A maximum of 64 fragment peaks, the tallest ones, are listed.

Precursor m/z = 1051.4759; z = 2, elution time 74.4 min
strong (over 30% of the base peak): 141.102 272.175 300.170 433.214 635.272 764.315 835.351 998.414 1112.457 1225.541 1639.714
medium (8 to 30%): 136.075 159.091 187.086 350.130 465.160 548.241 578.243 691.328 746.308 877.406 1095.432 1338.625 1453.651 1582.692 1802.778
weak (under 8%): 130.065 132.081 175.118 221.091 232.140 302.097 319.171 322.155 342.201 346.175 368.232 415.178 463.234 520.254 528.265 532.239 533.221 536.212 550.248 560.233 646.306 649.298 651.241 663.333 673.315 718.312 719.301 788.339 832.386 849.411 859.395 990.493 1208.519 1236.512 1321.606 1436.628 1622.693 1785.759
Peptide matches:
1. LWYGEDLLNYAESDNSGR (99%)
Molecular formula: C92H132N24O33; Calculated mass: 2100.9389 Da; Intensity explained: 83%; Bond coverage: 16 of 17; Observed mass: 2100.937 Da
What each peak is:
mz,ion
136.075,immonium Y
159.091,immonium W
175.118,y1
221.091,int(YG)
232.140,y2
272.175,a2
300.170,b2
302.097,int(GED)
319.171,y3
342.201,int(DLL)
415.178,int(GEDL)
433.214,y4
463.234,b3
465.160,int(YGED)
520.254,b4
536.212,int(WYGE)
548.241,y5
635.272,y6
649.298,b5
746.308,b6-H2O
764.315,b6
835.351,y8
849.411,a7
859.395,b7-H2O
877.406,b7
990.493,b8
998.414,y9
1095.432,y10-NH3
1112.457,y10
1208.519,y11-NH3
1225.541,y11
1321.606,b11-NH3
1338.625,b11
1436.628,y13-NH3
1453.651,y13
1582.692,y14
1622.693,y15-NH3
1639.714,y15
1785.759,y16-NH3
1802.778,y16

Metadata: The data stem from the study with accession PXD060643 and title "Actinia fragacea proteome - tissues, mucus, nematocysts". Taxonomy: Actinia fragacea. Sample details: material: nematocysts; extract: SDT buffer protein extract, trypsin digest. The digest was prepared with trypsin. Spectrometer: Q Exactive HF.